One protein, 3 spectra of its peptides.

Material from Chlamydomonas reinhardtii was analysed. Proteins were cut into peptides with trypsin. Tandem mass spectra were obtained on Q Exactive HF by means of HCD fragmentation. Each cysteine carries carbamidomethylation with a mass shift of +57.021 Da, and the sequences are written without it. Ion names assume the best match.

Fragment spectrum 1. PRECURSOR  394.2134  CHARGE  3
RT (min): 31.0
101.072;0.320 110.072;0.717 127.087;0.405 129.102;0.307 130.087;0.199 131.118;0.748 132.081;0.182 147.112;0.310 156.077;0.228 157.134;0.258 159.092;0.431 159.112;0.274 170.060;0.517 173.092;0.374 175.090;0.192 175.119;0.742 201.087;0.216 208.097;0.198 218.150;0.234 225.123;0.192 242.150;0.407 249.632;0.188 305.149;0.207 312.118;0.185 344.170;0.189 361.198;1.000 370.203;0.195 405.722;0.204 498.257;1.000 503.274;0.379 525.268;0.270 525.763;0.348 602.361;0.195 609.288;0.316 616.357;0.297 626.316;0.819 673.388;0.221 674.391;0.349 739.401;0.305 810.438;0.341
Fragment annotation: {"y2": 361.198, "y3": 498.257, "y4": 626.316, "y1": 175.119, "imm H": 110.072, "imm W": 159.092, "b2": 242.150, "internal-EA-CO": 173.092, "y8-NH3²⁺": 525.763, "y6": 810.438, "imm Q": 101.072, "y4-NH3": 609.288, "y5": 739.401, "y8-H2O²⁺": 525.268, "internal-EA": 201.087, "y4-NH3²⁺": 305.149, "y6²⁺": 405.722, "y5²⁺": 370.203, "b2-NH3": 225.123, "y2-NH3": 344.170, "y3²⁺": 249.632}
Best match: LQEALQHWR (secure, 99%)

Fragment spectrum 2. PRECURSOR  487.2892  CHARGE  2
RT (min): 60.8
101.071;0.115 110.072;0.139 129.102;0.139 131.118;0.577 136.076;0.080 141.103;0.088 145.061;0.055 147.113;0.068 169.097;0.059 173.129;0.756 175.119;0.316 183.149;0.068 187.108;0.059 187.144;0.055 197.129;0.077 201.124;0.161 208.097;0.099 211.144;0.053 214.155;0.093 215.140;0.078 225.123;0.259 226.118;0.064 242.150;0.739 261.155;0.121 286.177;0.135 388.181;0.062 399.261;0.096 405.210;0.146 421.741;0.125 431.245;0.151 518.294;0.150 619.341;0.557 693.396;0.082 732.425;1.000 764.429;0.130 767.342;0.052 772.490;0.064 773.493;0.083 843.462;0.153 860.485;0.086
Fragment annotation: {"y6": 732.425, "b2": 242.150, "y5": 619.341, "y1": 175.119, "b2-NH3": 225.123, "y7-NH3": 843.462, "y4": 518.294, "y3": 405.210, "y7-H2O²⁺": 421.741, "imm Q": 101.071, "a2": 214.155, "y7": 860.485, "internal-IT": 215.140, "internal-IT-H2O": 197.129, "y3-NH3": 388.181, "internal-IT-CO": 187.144}
Best match: LQITLTER (secure, 99%)

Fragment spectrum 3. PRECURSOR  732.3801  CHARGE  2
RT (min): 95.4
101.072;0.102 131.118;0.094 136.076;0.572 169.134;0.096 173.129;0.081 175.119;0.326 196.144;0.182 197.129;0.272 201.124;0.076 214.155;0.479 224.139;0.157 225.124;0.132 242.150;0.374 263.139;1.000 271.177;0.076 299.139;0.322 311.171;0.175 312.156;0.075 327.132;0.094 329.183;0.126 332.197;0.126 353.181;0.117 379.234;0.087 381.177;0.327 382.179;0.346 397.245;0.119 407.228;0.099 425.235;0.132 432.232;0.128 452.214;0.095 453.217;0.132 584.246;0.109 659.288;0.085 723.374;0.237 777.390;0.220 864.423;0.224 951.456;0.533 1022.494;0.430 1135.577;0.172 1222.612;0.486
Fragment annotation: {"y9": 951.456, "y12": 1222.612, "a2": 214.155, "y10": 1022.494, "b2": 242.150, "y1": 175.119, "prec-H2O²⁺": 723.374, "y8": 864.423, "y7": 777.390, "b3-H2O": 311.171, "y11": 1135.577, "b2-H2O": 224.139, "b2-NH3": 225.124, "b4-NH3": 425.235, "b3": 329.183, "a1": 101.072, "internal-LS-CO": 173.129, "internal-LS": 201.124, "y2-NH3": 271.177, "b3-NH3": 312.156}
Best match: QLSLASSGAMETLR (secure, 99%)

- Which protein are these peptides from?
  Dynein regulatory complex subunit 2 (DRC2, A8JB22).

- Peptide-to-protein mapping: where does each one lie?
  LQEALQHWR (274-282), QLSLASSGAMETLR (330-343), LQITLTER (521-528).

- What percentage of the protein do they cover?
  31/573 residues (5%).